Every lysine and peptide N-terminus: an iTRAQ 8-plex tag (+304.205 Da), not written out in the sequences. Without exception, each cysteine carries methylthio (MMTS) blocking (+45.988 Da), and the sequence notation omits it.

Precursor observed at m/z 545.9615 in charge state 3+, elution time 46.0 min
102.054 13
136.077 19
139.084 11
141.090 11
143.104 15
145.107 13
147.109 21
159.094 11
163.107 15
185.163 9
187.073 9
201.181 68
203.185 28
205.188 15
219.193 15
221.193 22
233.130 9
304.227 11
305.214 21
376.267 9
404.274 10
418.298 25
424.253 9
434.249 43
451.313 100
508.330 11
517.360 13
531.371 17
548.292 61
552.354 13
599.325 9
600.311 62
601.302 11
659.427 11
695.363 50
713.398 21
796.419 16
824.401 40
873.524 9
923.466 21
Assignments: [(451.313, "y1"), (600.311, "y2"), (713.398, "y3"), (434.249, "b1"), (548.292, "b2"), (695.363, "b3"), (824.401, "b4"), (923.466, "b5"), (102.054, "imm(E)")]
Assignment: ENFEVLCK, 99%
Mods: only the fixed ones; Elemental formula: C58[13C]14H118N16[15N]2O20S2; Error: +0.3 ppm; Explained intensity: 46%; Bonds covered: 7 of 7; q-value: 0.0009; Source protein: Serotransferrin (TF, Q29443); Organism: Bos taurus; Measured neutral mass: 1634.863 Da; Order taken from the database: none

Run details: The origin of the sample is Homo sapiens. Recorded for this sample: strain: Calu-3; material: cells. Protein cleavage by trypsin. The peptides were measured on TripleTOF 5600.